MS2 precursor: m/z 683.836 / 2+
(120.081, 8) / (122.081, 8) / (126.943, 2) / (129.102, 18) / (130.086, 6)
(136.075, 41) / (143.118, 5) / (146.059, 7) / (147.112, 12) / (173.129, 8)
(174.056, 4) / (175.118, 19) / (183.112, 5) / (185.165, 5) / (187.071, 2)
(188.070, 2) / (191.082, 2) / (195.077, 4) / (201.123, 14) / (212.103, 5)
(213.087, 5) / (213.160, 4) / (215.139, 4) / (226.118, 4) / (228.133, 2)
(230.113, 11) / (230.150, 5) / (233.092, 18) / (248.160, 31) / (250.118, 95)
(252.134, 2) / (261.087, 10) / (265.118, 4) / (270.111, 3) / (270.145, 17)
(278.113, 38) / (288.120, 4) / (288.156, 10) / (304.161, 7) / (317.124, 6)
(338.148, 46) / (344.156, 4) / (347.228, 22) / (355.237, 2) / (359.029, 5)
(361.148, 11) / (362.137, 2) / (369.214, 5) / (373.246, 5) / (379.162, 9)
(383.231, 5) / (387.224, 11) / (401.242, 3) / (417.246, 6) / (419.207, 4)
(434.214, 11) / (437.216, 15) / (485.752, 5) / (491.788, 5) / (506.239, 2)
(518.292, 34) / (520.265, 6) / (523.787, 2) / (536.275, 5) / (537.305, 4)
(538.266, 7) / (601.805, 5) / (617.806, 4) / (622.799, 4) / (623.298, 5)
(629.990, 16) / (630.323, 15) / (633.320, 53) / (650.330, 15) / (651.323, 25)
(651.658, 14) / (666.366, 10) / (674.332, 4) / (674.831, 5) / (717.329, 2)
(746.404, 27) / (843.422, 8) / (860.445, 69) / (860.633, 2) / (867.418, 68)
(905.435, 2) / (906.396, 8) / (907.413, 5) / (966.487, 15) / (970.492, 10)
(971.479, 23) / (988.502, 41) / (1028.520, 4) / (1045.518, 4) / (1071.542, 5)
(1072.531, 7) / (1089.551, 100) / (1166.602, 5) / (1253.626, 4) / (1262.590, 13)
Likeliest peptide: NYTQNIDTLER, 99%
Share of listed intensity explained: 51% | Bond coverage: 9 of 10 | Precursor neutral mass: 1365.657 Da | Residues the ladder does not order: N1-Y2
Interpreted peaks: 136.075 [Imm-Y], 175.118 [y1], 212.103 [int. TQ-H2O], 215.139 [int. TL], 228.133 [int. NI], 230.113 [int. TQ], 250.118 [a2], 261.087 [b2-NH3], 265.118 [int. YT], 278.113 [b2], 304.161 [y2], 344.156 [int. TQN], 361.148 [b3-H2O], 362.137 [b3-NH3], 379.162 [b3], 417.246 [y3], 485.752 [y8-H2O^2], 518.292 [y4], 536.275 [y9-H2O^2], 617.806 [y10-H2O^2], 633.320 [y5], 674.831 [prec-H2O^2], 746.404 [y6], 843.422 [y7-NH3], 860.445 [y7], 970.492 [y8-H2O], 971.479 [y8-NH3], 988.502 [y8], 1071.542 [y9-H2O], 1072.531 [y9-NH3], 1089.551 [y9]

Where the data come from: Digest: trypsin. Fragmentation | HCD.